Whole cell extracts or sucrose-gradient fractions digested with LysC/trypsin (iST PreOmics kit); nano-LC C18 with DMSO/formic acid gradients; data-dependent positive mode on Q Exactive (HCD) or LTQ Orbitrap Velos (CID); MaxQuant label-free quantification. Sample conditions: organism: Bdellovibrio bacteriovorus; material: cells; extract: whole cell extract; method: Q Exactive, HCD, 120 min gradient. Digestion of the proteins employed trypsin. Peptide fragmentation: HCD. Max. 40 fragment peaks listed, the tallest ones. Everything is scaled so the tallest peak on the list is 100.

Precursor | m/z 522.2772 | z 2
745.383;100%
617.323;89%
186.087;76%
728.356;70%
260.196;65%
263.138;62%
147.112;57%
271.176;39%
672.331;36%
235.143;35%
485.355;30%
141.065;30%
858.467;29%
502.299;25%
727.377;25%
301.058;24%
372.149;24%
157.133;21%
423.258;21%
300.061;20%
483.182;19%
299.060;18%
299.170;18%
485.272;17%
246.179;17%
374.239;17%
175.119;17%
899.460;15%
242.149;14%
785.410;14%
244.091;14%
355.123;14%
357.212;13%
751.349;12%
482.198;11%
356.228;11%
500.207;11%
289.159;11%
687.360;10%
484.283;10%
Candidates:
  GGALQDQQVK [99%]
Share of listed intensity explained: 57% | Cleavages seen: 7 of 9 | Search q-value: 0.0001 | Observed mass: 1042.540 Da | Order not shown by the fragments: G1-A3
Peak annotations:
745.383;100% y6
617.323;89% y5
186.087;76% b3
728.356;70% y6-17
260.196;65% n/a
263.138;62% n/a
147.112;57% y1
271.176;39% a4
672.331;36% n/a
235.143;35% n/a
485.355;30% n/a
141.065;30% n/a
858.467;29% y7
502.299;25% y4
727.377;25% y6-18
301.058;24% n/a
372.149;24% int(QDQ)
157.133;21% n/a
423.258;21% n/a
300.061;20% n/a
483.182;19% n/a
299.060;18% n/a
299.170;18% b4
485.272;17% y4-17
246.179;17% y2
374.239;17% y3
175.119;17% n/a
899.460;15% n/a
242.149;14% int(LQ)
785.410;14% n/a
244.091;14% int(QD)
355.123;14% n/a
357.212;13% y3-17
751.349;12% n/a
482.198;11% n/a
356.228;11% y3-18
500.207;11% int(QDQQ)
289.159;11% n/a
687.360;10% n/a
484.283;10% n/a